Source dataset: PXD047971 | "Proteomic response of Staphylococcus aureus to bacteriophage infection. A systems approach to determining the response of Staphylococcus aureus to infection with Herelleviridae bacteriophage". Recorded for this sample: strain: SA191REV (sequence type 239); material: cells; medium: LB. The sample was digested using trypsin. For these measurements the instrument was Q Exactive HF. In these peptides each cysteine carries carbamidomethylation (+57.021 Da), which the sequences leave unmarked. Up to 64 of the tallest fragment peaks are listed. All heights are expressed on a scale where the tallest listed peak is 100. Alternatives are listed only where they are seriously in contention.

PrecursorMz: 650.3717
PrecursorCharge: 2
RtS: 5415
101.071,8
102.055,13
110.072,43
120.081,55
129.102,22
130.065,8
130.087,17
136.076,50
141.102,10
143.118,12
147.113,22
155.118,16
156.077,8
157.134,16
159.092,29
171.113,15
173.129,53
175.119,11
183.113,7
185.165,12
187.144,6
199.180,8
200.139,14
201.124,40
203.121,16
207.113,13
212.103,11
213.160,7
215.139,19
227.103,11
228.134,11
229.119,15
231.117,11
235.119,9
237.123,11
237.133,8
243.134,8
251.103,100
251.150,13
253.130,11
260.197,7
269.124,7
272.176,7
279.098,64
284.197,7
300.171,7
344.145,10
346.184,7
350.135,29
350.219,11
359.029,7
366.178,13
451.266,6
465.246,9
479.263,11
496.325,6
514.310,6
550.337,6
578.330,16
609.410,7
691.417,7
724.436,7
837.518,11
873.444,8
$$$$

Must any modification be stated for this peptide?
Modifications to report: none.

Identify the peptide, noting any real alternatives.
{"DYAILDLHVIK": 0.99}

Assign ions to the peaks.
251.103 a2, 279.098 b2, 136.076 immonium Y, 110.072 immonium H, 350.135 b3, 129.102 y1-H2O, 147.113 y1, 130.087 y1-NH3, 366.178 DLH internal, 837.518 y7, 350.219 LHV internal, 479.263 LDLH internal, 465.246 DLHV internal, 260.197 y2, 724.436 y6, 609.410 y5, 496.325 y4

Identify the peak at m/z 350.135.
The ion at m/z 350.135 is b3, corresponding to the first 3 residues (DYA), charge 1+.

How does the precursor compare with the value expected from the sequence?
The calculated m/z comes out at 650.3690, for an error of +4.2 ppm.